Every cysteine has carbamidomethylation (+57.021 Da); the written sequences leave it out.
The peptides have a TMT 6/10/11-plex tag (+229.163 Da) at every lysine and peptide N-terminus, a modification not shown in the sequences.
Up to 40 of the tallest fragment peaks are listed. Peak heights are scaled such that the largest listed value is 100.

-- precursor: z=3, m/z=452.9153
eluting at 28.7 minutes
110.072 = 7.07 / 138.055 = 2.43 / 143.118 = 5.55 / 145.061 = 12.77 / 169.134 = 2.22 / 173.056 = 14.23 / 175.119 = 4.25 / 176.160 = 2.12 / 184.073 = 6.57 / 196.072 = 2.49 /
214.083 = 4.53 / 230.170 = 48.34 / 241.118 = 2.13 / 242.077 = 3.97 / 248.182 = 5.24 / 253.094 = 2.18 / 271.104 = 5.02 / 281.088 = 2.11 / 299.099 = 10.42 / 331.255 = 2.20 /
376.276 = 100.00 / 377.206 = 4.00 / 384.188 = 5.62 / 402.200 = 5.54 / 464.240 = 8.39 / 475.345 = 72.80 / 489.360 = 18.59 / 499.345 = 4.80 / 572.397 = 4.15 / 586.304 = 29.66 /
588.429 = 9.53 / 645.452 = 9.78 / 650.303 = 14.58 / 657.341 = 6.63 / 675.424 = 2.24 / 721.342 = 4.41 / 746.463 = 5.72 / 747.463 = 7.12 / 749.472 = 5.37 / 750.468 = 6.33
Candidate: M[Oxidation]SADAM[Oxidation]LK (confident, 99%)
PTMs: oxidation on M1 and oxidation on M6
Calculated monoisotopic mass: 1355.7195 Da
Precursor error: +3.4 ppm
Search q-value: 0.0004
Source protein: Troponin I, fast skeletal muscle (Tnni2, P13412)
Measured neutral mass: 1355.724 Da
What each peak is:
- y1, 376.276
- y2, 489.360
- b1, 377.206
- b2, 464.240
- b4, 650.303
- b5, 721.342
- y3-CH4SO, 572.397
- b4-CH4SO, 586.304
- b5-CH4SO, 657.341
- intact tag, 230.170

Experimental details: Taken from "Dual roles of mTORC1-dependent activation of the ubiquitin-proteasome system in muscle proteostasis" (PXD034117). Sample species: Mus musculus. Recorded for this sample: material: skeletal muscle. Enzyme used for proteolysis: trypsin. What were the spectra measured on? Q Exactive HF.